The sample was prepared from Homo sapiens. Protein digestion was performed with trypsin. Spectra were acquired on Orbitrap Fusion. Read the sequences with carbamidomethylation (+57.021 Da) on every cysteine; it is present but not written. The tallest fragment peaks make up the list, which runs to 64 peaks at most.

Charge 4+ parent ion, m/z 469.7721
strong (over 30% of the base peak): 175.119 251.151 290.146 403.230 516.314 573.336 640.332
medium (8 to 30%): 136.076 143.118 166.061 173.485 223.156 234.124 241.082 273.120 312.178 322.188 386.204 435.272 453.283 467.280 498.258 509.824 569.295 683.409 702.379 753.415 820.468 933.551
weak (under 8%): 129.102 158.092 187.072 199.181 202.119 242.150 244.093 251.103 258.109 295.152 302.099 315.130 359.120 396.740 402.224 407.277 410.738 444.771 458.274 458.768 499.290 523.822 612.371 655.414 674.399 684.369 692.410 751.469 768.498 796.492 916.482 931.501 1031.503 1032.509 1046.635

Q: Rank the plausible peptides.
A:
#1 LHAIKEQLIQEGLLDR (confidence 0.99)

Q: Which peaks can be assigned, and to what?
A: 403.230: y3, 175.119: y1, 251.151: b2, 290.146: y2, 573.336: y5, 516.314: y4, 322.188: b3, 467.280: b8++, 933.551: b8, 702.379: y6, 273.120: y2-NH3, 820.468: b7, 435.272: b4, 386.204: y3-NH3, 223.156: a2, 674.399: b6-H2O, 410.738: b7++, 158.092: y1-NH3, 1046.635: b9, 523.822: b9++, 187.072: EG internal, 402.224: b7-NH3++, 684.369: y6-H2O, 458.768: b8-NH3++, 258.109: EQ internal, 202.119: y3++, 315.130: QEG internal, 499.290: y4-NH3, 692.410: b6, 242.150: QL internal, 407.277: a4, 458.274: b8-H2O++